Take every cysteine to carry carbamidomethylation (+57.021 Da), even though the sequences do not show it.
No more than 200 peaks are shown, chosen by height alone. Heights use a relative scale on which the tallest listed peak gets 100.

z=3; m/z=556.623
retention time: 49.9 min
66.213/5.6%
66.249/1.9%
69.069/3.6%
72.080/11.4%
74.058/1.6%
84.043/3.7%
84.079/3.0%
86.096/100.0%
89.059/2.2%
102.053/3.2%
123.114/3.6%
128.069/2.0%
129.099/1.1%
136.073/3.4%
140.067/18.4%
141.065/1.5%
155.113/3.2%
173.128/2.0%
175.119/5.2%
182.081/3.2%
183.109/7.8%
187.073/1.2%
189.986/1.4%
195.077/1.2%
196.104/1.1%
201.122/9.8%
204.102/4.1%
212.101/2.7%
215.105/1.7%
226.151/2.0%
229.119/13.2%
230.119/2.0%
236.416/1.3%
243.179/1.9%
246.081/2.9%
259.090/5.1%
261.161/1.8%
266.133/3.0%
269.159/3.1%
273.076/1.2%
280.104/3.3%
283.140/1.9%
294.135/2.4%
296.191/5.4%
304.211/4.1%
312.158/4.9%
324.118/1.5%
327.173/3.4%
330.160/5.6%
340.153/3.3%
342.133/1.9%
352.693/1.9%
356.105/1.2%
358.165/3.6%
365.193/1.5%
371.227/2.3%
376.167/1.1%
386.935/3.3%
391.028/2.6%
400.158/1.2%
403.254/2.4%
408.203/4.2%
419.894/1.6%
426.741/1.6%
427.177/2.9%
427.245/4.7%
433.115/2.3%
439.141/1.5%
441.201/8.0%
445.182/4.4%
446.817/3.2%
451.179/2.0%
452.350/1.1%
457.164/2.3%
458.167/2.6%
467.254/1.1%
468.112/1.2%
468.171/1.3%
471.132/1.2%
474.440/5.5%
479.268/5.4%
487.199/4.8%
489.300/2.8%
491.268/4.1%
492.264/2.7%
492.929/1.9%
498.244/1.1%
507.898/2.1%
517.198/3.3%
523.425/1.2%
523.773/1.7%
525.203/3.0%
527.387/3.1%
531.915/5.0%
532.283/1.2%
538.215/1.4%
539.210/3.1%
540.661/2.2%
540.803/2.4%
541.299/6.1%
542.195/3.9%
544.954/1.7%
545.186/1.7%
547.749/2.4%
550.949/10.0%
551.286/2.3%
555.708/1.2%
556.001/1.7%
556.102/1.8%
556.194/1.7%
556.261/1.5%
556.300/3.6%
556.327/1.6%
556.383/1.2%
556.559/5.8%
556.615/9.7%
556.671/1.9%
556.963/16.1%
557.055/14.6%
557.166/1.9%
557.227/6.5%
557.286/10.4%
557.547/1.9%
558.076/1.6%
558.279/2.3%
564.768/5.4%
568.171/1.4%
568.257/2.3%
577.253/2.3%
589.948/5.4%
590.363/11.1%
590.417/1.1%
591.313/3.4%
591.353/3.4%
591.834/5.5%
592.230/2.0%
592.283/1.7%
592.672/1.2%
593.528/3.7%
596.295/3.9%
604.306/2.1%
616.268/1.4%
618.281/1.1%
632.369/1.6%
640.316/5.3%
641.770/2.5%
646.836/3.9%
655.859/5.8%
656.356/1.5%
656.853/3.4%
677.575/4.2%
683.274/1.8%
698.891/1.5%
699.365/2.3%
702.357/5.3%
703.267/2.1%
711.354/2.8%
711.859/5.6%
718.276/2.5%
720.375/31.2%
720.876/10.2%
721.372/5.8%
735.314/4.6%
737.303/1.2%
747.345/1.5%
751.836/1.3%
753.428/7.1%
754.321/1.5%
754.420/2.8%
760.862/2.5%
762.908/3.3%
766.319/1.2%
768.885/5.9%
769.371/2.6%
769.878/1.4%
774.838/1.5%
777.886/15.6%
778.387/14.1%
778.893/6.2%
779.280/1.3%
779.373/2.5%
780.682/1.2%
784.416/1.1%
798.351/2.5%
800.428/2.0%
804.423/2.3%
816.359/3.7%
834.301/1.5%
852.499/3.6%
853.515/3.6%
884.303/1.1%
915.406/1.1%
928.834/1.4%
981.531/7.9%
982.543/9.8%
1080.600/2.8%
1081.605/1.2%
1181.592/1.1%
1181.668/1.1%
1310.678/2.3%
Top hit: IDEETVEVYTSVKR
ID confidence: 0.99
Modifications: none | Chemical formula: C72H118N18O27 | Theoretical neutral mass: 1666.8414 Da | Share of listed intensity explained: 44% | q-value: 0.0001 | Measured neutral mass: 1666.847 Da | Order not fixed by the main ion series: T10-K13
Annotation:
86.096,immonium L/I
720.375,y12^2
777.886,y13^2
778.387,y13^2 M+1
229.119,b2
72.080,immonium V
590.363,y5
720.876,y12^2 M+1
550.949,precursor-NH3^3
201.122,a2
982.543,y8 M+1
981.531,y8
753.428,y6
778.893,y13^2 M+2
768.885,y13-H2O^2
721.372,y12^2 M+2
655.859,y11^2
711.859,y12-NH3^2
330.160,a3
175.119,y1
259.090,EE internal
487.199,b4
491.268,y8^2
646.836,y11-H2O^2
816.359,b7
358.165,b3
852.499,y7
136.073,immonium Y
340.153,b3-H2O
102.053,immonium E
711.354,y12-H2O^2
1080.600,y9
769.371,y13-NH3^2
798.351,b7-H2O
540.803,y9^2
1310.678,y11
551.286,precursor-NH3^3 M+1
230.119,b2 M+1
656.356,y11^2 M+1
769.878,y13-NH3^2 M+1
532.283,y9-NH3^2
1081.605,y9 M+1
1181.668,y10

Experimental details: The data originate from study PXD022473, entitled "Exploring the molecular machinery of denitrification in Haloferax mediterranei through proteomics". Sample species: Haloferax mediterranei ATCC 33500. The proteins had been digested by trypsin. For these spectra the fragmentation method was CID.